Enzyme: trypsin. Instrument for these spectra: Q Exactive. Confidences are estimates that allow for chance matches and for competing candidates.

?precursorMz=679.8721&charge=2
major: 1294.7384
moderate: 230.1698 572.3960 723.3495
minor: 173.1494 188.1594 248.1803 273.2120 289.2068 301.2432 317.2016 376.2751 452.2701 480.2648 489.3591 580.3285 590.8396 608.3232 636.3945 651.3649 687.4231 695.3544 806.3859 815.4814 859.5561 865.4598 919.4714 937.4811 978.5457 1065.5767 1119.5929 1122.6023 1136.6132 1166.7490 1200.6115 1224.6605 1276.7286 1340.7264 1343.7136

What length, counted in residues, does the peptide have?
7 amino acid residues.

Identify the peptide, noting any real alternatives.
(tmt)-SYQDM(ox)LK(tmt), 99%

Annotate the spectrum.
230.1698,whole tag
289.2068,a(1)
317.2016,b(1)
376.2751,y(1)
452.2701,a(2)
480.2648,b(2)
489.3591,y(2)
572.3960,y(3)-CH4SO
580.3285,a(3)
608.3232,b(3)
636.3945,y(3)
687.4231,y(4)-CH4SO
695.3544,a(4)
723.3495,b(4)
806.3859,b(5)-CH4SO
815.4814,y(5)-CH4SO
919.4714,b(6)-CH4SO
978.5457,y(6)-CH4SO

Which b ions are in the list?
b1, b2, b3 and b4.

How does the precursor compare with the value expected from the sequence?
The calculated value is m/z 679.8731, and the resulting error is -1.5 ppm.